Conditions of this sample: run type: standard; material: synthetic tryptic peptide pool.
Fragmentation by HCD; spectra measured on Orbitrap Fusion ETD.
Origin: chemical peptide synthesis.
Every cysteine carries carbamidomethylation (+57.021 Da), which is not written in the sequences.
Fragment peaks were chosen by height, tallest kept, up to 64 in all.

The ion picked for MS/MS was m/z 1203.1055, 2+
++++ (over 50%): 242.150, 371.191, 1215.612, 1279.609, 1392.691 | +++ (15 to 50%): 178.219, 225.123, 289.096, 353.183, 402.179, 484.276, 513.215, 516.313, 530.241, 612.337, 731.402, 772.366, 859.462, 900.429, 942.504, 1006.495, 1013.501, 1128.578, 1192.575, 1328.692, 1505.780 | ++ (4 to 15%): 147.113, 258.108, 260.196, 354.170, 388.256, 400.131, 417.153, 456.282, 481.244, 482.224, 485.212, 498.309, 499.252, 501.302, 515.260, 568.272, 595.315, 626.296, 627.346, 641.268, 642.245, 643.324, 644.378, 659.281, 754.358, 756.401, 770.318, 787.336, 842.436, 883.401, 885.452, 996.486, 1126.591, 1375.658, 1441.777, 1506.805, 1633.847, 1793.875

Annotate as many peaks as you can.
147.11 y(1) +K; 260.20 y(2) +I; 388.26 y(3) +Q; 516.31 y(4) +Q; 644.38 y(5) +Q; 731.40 y(6) +S; 859.46 y(7) +Q; 1006.50 y(8) +M(+15.99); 1192.58 y(9) +W; 1279.61 y(10) +S; 1392.69 y(11) +L; 1505.78 y(12) +I; 1633.85 y(13) +Q; 1793.88 y(14) +C; 242.15 b(2) +IQ; 371.19 b(3) +E; 484.28 b(4) +L; 612.34 b(5) +Q; 772.37 b(6) +C; 900.43 b(7) +Q; 1013.50 b(8) +I; 1126.59 b(9) +L; 498.31 y(4)-H2O; 627.35 y(5)-NH3; 842.44 y(7)-NH3; 942.50 y(8)-CH4SO; 1128.58 y(9)-CH4SO; 1215.61 y(10)-CH4SO; 1328.69 y(11)-CH4SO; 1375.66 y(11)-NH3; 1441.78 y(12)-CH4SO; 225.12 b(2)-NH3; 353.18 b(3)-H2O; 354.17 b(3)-NH3; 595.32 b(5)-NH3; 754.36 b(6)-H2O; 883.40 b(7)-NH3; 996.49 b(8)-NH3; 456.28 a(4); 258.11 internal QE; 289.10 internal QC; 402.18 internal LQC; 417.15 internal QCQ; 499.25 internal QELQ; 515.26 internal CQIL; 530.24 internal LQCQ; 1506.81 y(12)+i

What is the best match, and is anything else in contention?
IQELQCQILSWM(+15.99)QSQQQIK - very strong

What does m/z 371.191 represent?
m/z 371.191 is due to b(3), that is, the first 3 residues (IQE), charge 1+.

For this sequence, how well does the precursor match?
That is an error of +3.6 ppm, since the calculated m/z is 1203.1012.

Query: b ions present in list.
b2, b3, b4, b5, b6, b7, b8 and b9.